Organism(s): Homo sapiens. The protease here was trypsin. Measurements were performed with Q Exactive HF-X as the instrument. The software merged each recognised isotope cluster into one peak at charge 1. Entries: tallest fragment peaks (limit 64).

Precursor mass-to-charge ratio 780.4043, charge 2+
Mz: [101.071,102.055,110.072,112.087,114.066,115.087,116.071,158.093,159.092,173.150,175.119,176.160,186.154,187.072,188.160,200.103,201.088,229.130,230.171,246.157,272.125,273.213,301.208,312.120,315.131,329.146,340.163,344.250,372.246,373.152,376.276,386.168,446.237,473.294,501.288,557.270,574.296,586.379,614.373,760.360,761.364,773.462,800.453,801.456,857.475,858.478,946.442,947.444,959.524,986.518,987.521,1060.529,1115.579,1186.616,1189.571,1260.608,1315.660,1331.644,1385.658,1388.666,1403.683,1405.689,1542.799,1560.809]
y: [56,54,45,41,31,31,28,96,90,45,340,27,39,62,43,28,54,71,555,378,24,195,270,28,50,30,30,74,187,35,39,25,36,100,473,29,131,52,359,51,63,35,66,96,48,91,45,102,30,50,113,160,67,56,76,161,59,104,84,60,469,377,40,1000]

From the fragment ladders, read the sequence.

For precursor m/z 780.4043 and charge 2+: neutral mass 1558.794 Da.

Series: y; read from: C-terminus; start: water plus a proton (19.018):
y1 175.119: +156.101 = R
y2 246.157: +71.038 = A
y4 446.237: +200.080 = a gap that fits A + E (order open)
y5 574.296: +128.059 = Q
y ion 760.360: +186.064 = a gap that fits W, or A + D, or E + G (order open)
y ion 946.442: +186.082 = W
How far from the last y ion to MH+? 613.36 = a gap of unknown composition

The b series is read from the N-terminus and starts from a proton (1.007):
b1 301.208: +300.201 = A with the terminal +229.16
b2 372.246: +71.038 = A
b3 501.288: +129.042 = E
b4 614.373: +113.085 = L/I
b5 800.453: +186.080 = W
b6 857.475: +57.022 = G
b7 986.518: +129.043 = E

Together the steps give (tmt)-AAELWGEQ{200.080}AR, with each open stretch written as its mass. I and L are not distinguished.

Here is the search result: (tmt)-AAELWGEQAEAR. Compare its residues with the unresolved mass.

- AE: calculated 200.080, observed 200.080
The peptide's calculated mass is 1558.794 Da.

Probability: 99%
Labelled peaks:
101.071  Imm-Q
102.055  Imm-E
112.087  Imm-R-17
158.093  y1-17
159.092  Imm-W
175.119  y1
229.130  y2-17
230.171  tag ion
246.157  y2
272.125  internal AEA
273.213  a1
301.208  b1
315.131  internal GEQ
329.146  internal EQA
344.250  a2
372.246  b2
373.152  internal WGE
386.168  internal GEQA
446.237  y4
473.294  a3
501.288  b3
557.270  y5-17
574.296  y5
586.379  a4
614.373  b4
760.360  y7
800.453  b5
857.475  b6
946.442  y8
986.518  b7